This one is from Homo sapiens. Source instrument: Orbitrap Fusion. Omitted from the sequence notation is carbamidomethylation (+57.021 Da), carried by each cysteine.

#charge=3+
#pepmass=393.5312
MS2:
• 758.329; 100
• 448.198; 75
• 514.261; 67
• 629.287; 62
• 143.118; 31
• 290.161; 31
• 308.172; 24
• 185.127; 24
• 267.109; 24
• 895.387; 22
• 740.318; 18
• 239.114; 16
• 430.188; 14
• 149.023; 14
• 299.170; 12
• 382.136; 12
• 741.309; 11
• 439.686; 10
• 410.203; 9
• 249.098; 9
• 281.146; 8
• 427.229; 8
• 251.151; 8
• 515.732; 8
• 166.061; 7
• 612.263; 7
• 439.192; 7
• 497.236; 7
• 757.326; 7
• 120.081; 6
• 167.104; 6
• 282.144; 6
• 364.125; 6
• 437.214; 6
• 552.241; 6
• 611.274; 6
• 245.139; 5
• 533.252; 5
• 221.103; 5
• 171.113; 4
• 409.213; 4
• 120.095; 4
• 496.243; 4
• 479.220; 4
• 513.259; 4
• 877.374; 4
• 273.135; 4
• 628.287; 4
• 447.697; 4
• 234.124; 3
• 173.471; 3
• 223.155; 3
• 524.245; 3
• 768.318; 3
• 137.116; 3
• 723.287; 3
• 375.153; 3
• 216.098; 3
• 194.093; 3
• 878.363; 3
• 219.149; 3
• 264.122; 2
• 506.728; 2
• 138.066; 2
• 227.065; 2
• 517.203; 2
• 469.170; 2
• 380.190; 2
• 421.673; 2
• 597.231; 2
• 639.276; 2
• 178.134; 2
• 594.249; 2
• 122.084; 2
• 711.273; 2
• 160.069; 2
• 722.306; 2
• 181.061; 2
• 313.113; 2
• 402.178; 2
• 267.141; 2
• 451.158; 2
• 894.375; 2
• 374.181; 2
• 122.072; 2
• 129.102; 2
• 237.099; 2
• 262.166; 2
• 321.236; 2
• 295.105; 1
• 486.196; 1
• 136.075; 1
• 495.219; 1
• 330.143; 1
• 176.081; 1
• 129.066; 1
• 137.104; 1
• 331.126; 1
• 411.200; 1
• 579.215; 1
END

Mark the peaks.
a2 at 143.118, b2 at 171.113, y1 at 185.127, internal SQ at 216.098, internal IH-CO at 223.155, internal HE-CO at 239.114, internal HE-H2O at 249.098, internal IH at 251.151, internal HE at 267.109, y2-NH3 at 282.144, y2 at 299.170, internal GIH at 308.172, internal DSQ-H2O at 313.113, internal SQN at 330.143, internal DSQ at 331.126, internal HED-H2O at 364.125, internal IHE at 380.190, internal HED at 382.136, y3-H2O at 409.213, y3-NH3 at 410.203, y3-NH3 M+1 at 411.200, y3 at 427.229, internal GIHE at 437.214, y7-H2O 2+ at 439.192, y7-NH3 2+ at 439.686, y7 2+ at 448.198, internal HEDS at 469.170, internal IHED at 495.219, y4-H2O at 496.243, y4-NH3 at 497.236, y4 at 514.261, y9-H2O 2+ at 524.245, y9 2+ at 533.252, y5-H2O at 611.274, y5-NH3 at 612.263, y5 at 629.287, y6-H2O at 740.318, y6-NH3 at 741.309, y6 at 758.329, y7-H2O at 877.374, y7-NH3 at 878.363, y7 at 895.387

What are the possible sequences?
LGIHEDSQNR[Label:13C(6)15N(4)]
Reliability: 99%

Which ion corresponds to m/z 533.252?
m/z 533.252 represents y9 2+, namely the last 9 residues (GIHEDSQNR), charge 2+.